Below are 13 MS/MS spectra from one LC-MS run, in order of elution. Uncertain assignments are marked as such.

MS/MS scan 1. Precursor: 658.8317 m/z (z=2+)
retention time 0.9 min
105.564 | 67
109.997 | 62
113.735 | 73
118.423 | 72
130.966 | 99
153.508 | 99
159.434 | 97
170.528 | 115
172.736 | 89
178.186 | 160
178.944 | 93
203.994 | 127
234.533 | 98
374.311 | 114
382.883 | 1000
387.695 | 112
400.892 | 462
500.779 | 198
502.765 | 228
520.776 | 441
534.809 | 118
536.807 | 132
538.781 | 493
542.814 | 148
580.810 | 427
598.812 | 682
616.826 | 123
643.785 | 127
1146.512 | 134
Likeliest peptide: no peptide assigned
Measured neutral mass: 1315.649 Da

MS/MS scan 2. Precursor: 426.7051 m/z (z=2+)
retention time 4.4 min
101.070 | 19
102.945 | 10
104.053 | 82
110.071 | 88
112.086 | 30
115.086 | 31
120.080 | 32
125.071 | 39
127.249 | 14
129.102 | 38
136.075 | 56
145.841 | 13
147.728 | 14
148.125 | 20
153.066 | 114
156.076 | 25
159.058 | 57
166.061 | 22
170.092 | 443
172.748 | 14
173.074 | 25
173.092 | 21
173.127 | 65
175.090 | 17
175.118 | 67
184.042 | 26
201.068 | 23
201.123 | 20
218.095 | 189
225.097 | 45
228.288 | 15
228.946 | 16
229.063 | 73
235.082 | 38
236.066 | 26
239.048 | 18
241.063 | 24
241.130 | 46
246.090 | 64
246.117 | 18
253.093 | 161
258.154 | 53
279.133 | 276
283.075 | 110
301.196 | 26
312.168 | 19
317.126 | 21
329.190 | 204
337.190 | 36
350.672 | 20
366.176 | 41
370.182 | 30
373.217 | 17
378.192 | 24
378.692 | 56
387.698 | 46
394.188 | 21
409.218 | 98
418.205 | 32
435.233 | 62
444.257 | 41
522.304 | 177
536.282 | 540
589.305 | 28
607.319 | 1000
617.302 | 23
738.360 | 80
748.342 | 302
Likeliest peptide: unknown
Measured neutral mass: 851.396 Da

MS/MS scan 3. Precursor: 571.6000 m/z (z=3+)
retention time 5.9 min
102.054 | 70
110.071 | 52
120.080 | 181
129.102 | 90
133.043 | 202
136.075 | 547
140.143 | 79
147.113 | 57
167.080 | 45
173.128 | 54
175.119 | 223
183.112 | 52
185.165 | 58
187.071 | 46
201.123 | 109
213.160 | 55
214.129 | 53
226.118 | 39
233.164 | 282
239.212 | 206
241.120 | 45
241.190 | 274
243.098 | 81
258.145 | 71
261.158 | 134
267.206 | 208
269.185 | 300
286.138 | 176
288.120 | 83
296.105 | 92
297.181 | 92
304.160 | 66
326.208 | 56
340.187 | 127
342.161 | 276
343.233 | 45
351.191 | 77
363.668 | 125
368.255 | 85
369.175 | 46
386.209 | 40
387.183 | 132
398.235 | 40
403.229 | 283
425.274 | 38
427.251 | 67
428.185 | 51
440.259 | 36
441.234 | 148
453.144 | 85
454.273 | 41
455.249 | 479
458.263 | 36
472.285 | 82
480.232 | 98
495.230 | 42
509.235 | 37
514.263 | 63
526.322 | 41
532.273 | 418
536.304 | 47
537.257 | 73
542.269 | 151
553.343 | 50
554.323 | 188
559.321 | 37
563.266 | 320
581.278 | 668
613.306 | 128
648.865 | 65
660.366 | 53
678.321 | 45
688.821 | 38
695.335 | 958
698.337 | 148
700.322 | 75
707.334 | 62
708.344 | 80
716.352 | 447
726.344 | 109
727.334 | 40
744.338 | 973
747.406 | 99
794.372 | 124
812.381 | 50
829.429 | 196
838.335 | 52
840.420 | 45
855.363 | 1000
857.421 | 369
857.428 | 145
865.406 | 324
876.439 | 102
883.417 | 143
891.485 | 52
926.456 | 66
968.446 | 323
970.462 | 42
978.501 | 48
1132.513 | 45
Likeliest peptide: not identified
Measured neutral mass: 1711.778 Da
Several fragments fit a peptide of similar m/z: RQEQPSIESTSPISR [z=3] - 175.12 (y1+); 472.29 (y4+); 542.27 (b4+); 559.32 (y5+); 660.37 (y6+); 876.44 (y8+)

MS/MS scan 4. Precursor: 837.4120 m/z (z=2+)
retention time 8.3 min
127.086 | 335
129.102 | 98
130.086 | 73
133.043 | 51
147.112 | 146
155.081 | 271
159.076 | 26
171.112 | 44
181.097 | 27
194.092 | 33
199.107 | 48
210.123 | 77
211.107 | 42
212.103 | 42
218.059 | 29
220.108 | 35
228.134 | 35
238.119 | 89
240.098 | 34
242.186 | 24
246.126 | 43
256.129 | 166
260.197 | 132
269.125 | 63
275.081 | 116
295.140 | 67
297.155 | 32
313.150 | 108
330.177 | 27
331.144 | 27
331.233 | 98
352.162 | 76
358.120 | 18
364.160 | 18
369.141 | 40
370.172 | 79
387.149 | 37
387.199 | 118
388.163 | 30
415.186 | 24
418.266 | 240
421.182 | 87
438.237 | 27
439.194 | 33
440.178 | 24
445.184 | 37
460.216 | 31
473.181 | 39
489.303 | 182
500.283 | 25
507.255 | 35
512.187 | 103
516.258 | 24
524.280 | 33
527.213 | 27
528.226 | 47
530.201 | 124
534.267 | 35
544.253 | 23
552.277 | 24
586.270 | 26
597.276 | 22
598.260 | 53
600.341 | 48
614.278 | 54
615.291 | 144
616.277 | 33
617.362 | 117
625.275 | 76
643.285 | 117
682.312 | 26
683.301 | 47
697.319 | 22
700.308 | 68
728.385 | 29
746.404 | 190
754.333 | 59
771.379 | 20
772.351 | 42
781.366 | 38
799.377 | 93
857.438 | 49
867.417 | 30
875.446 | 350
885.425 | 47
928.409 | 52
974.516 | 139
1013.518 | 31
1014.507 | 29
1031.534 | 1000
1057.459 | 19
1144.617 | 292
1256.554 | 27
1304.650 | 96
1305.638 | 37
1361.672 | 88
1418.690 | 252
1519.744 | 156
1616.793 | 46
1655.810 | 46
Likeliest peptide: no reliable match
Measured neutral mass: 1672.809 Da

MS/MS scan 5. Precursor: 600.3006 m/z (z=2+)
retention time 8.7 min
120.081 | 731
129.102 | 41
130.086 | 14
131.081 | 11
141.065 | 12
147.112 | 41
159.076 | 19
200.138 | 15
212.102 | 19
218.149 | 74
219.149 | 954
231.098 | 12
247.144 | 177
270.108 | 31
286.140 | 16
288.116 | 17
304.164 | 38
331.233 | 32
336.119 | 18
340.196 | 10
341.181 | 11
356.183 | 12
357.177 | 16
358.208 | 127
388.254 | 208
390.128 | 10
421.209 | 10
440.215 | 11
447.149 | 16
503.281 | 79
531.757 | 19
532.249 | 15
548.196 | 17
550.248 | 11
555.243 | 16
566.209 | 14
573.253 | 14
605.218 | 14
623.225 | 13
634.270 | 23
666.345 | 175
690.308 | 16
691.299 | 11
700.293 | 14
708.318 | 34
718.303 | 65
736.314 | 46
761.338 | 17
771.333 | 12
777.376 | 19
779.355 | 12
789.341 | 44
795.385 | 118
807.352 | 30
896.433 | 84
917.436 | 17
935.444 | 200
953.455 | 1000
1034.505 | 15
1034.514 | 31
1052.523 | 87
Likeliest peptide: not identified
Measured neutral mass: 1198.587 Da

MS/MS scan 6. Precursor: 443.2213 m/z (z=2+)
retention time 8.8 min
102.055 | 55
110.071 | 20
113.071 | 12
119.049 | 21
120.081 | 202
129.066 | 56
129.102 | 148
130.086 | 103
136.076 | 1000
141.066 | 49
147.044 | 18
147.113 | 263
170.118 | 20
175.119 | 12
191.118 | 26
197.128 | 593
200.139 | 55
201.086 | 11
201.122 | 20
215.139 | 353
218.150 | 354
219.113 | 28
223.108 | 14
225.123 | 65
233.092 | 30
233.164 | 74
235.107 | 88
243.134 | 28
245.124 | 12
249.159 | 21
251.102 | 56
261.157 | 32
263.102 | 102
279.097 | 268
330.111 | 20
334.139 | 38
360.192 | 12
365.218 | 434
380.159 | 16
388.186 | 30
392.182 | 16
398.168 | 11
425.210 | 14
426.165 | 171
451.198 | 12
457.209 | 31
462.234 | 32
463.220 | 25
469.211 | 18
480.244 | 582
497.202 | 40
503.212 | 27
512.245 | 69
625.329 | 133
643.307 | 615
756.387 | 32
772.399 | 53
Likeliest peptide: ELYDFAK
How sure: 0.95
Explained intensity: 79%
Measured neutral mass: 884.428 Da
Marked peaks: 147.11 (y1+ +K); 218.15 (y2+ +A); 365.22 (y3+ +F); 480.24 (y4+ +D); 643.31 (y5+ +Y); 756.39 (y6+ +L); 243.13 (b2+ +EL); 129.10 (y1-H2O+); 130.09 (y1-NH3+); 200.14 (y2-H2O+); 201.12 (y2-NH3+); 462.23 (y4-H2O+); 463.22 (y4-NH3+); 225.12 (b2-H2O+); 388.19 (b3-H2O+); 503.21 (b4-H2O+); 102.06 (a1+); 215.14 (a2+); 191.12 (internal FA-CO); 219.11 (internal FA); 235.11 (internal DF-CO); 251.10 (internal YD-CO); 263.10 (internal DF); 279.10 (internal YD); 334.14 (internal DFA); 392.18 (internal LYD); 426.17 (internal YDF); 497.20 (internal YDFA); 120.08 (imm F); 136.08 (imm Y)

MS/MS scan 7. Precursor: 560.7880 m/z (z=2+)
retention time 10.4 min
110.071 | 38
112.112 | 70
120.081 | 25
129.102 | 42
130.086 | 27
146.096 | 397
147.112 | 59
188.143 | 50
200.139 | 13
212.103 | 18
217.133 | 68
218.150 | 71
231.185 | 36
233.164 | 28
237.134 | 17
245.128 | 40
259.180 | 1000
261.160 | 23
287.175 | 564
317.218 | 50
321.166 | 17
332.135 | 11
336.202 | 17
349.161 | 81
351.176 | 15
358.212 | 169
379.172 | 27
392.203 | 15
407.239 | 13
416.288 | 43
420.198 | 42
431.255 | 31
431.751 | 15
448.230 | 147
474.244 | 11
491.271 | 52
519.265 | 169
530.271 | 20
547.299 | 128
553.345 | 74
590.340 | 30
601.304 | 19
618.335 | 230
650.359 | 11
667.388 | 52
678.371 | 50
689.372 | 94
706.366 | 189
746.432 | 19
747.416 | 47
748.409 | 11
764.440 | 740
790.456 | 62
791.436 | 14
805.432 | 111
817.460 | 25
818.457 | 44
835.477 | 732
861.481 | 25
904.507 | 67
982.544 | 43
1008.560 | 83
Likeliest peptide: no peptide assigned
Measured neutral mass: 1119.561 Da

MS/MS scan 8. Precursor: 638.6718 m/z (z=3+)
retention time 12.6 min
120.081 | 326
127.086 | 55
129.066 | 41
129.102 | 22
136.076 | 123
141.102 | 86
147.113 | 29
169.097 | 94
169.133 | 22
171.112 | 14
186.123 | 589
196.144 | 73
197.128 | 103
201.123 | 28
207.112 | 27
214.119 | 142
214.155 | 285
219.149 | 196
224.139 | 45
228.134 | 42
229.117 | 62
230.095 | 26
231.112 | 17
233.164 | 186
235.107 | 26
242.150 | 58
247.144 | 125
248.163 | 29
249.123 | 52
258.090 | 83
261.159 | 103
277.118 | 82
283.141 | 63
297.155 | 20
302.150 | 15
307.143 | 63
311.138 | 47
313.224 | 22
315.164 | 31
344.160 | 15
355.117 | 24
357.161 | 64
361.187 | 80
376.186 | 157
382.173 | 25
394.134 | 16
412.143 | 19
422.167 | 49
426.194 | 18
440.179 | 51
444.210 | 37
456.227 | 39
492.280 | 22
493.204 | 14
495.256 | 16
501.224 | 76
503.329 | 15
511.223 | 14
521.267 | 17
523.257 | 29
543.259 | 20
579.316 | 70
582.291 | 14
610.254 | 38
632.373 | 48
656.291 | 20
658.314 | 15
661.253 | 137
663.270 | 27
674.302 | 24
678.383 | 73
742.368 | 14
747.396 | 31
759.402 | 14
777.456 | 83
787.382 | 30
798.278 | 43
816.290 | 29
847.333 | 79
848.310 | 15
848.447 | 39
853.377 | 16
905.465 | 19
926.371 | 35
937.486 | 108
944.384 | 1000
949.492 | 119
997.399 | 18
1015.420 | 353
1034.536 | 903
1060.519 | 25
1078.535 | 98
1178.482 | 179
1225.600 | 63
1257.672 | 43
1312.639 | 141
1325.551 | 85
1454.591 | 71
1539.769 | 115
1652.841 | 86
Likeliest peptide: unassigned
Measured neutral mass: 1912.994 Da
Several fragments fit a peptide of similar m/z: NVFVEFYAPWC(cam)GHC(cam)K [z=3] - 147.11 (y1+); 214.12 (b2+); 307.14 (y2+); 361.19 (b3+); 501.22 (y4+); 661.25 (y5+); 847.33 (y6+); 944.38 (y7+); 1015.42 (y8+); 1178.48 (y9+); 1325.55 (y10+); 1454.59 (y11+)

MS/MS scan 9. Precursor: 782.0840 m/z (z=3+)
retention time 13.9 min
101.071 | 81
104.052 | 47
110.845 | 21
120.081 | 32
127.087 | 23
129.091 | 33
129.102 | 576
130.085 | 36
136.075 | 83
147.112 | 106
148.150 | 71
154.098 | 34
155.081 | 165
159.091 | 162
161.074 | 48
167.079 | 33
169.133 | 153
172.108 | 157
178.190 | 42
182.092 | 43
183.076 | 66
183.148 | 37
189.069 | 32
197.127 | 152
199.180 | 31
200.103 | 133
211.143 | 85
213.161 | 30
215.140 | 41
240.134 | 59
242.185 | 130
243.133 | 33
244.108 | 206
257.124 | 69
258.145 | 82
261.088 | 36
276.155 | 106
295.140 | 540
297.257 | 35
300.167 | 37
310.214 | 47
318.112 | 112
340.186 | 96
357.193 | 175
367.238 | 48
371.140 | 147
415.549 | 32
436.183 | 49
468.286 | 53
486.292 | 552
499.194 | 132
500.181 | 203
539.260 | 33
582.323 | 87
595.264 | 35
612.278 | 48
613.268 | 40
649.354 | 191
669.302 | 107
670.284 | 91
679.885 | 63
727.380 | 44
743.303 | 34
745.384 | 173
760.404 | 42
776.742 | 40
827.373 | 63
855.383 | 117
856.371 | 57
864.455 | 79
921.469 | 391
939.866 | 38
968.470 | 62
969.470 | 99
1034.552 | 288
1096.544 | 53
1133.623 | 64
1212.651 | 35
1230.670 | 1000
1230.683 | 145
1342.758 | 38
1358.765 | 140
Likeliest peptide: none found
Measured neutral mass: 2343.230 Da

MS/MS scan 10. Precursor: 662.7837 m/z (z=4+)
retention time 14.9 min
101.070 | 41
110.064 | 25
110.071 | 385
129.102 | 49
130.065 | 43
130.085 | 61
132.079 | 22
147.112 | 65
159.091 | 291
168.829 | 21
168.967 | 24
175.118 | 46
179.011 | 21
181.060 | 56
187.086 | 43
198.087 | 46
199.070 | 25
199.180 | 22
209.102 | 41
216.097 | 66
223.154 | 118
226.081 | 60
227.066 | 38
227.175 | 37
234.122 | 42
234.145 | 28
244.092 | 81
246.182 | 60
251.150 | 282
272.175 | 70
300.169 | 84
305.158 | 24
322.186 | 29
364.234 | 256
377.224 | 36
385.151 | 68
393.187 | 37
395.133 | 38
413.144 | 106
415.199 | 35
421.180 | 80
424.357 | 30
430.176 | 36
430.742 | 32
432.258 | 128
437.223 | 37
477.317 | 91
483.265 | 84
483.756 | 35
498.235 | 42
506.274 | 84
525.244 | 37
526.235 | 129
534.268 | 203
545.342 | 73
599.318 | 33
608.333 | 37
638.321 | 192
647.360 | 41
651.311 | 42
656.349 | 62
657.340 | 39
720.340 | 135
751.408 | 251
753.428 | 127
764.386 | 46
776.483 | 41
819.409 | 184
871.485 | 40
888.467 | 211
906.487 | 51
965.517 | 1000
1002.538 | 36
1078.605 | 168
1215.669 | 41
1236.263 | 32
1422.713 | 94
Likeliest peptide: no confident match
Measured neutral mass: 2647.106 Da
Several fragments fit a peptide of similar m/z: QDWLILHIPDAHLWVK [z=3] - 147.11 (y1+); 244.09 (b2+); 246.18 (y2+); 430.18 (b3+); 432.26 (y3+); 545.34 (y4+); 906.49 (b7+); 965.52 (y8+); 1078.61 (y9+); 1215.67 (y10+)

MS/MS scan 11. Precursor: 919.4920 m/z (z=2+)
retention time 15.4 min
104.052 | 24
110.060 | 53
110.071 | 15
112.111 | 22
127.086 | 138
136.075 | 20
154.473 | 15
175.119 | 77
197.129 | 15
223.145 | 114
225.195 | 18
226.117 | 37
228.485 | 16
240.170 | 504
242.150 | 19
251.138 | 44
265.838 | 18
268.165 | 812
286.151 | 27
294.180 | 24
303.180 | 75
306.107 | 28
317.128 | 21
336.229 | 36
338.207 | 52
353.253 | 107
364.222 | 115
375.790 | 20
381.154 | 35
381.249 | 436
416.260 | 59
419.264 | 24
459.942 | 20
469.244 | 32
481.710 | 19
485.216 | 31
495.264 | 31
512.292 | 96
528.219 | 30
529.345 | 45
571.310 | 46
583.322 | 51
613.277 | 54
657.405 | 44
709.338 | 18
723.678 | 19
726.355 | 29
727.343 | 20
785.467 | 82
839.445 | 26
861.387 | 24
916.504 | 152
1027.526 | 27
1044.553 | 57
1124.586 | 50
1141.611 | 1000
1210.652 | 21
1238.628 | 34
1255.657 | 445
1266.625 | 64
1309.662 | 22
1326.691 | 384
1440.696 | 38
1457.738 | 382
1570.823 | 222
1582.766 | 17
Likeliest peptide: unidentified
Measured neutral mass: 1836.969 Da

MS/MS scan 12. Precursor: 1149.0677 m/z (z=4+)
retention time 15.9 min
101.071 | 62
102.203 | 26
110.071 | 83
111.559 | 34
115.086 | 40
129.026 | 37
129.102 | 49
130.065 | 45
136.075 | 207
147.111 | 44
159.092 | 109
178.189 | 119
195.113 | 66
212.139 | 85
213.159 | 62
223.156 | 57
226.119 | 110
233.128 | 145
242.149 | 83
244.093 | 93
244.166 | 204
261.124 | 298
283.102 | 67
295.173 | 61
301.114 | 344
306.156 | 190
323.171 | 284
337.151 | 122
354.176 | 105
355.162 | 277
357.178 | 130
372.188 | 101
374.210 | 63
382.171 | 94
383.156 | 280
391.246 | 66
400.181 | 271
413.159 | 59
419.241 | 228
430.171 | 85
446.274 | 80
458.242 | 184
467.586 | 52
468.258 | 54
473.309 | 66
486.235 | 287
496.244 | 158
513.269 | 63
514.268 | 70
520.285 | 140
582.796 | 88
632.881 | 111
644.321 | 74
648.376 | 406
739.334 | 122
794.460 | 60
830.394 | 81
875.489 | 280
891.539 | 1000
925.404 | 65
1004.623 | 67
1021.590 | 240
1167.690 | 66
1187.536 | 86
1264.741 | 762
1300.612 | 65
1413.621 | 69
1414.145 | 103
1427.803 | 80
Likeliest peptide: QDGVLQDWVIDDC(cam)IGNWWRPNFEPPQYPYIPAHITKPK
How sure: 0.90
Explained intensity: 74%
Measured neutral mass: 4592.242 Da
Marked peaks: 147.11 (y1+ +K); 244.17 (y2+ +P); 473.31 (y4+ +TK); 891.54 (y8+); 446.27 (y8++); 1004.62 (y9+ +I); 1167.69 (y10+ +Y); 1264.74 (y11+ +P); 632.88 (y11++); 1427.80 (y12+ +Y); 875.49 (y15++ +PPQ); 244.09 (b2+ +QD); 301.11 (b3+ +G); 400.18 (b4+ +V); 513.27 (b5+ +L); 129.10 (y1-H2O+); 283.10 (b3-H2O+); 382.17 (b4-H2O+); 383.16 (b4-NH3+); 496.24 (b5-NH3+); 739.33 (b7-NH3+); 925.40 (b8-NH3+); 1414.15 (b23-NH3++); 101.07 (a1+); 372.19 (a4+); 195.11 (internal PP); 213.16 (internal VL); 226.12 (internal PQ); 233.13 (internal YP-CO); 242.15 (internal LQ); 261.12 (internal YP); 306.16 (internal PAH); 323.17 (internal PPQ); 357.18 (internal LQD); 374.21 (internal PYI); 419.24 (internal IPAH); 430.17 (internal QDW); 486.24 (internal PPQY); 514.27 (internal DWVI); 520.29 (internal PAHIT); 110.07 (imm H); 136.08 (imm Y); 159.09 (imm W)

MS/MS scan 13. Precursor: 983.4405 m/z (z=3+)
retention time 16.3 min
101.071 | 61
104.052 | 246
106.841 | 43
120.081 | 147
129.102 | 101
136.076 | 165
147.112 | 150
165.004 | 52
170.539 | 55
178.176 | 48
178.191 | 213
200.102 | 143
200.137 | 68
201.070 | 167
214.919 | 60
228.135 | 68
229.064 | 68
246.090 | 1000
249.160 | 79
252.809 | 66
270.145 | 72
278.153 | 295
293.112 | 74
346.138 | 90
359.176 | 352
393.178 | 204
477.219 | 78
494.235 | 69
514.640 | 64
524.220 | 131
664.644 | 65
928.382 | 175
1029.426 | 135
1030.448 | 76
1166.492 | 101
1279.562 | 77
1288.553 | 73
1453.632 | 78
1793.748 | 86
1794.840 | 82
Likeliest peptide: MNLYESFAQATQLGDLHTC(cam)LMMDMK
How sure: 0.90
Explained intensity: 70%
Measured neutral mass: 2947.300 Da
Marked peaks: 147.11 (y1+ +K); 278.15 (y2+ +M); 393.18 (y3+ +D); 524.22 (y4+ +M); 928.38 (y7+ +C(cam)LM); 1029.43 (y8+ +T); 1166.49 (y9+ +H); 1279.56 (y10+ +L); 246.09 (b2+ +MN); 359.18 (b3+ +L); 129.10 (y1-H2O+); 229.06 (b2-NH3+); 200.10 (internal AQ); 200.14 (internal NL-CO); 228.14 (internal NL); 293.11 (internal YE); 101.07 (imm Q); 104.05 (imm M); 120.08 (imm F); 136.08 (imm Y)

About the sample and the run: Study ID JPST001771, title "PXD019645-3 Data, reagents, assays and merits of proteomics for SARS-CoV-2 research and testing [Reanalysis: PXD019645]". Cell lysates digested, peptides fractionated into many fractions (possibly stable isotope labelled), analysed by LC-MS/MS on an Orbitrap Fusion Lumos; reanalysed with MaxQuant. The sample: material: cells. Enzyme used for proteolysis: trypsin. Spectra from Orbitrap Fusion Lumos.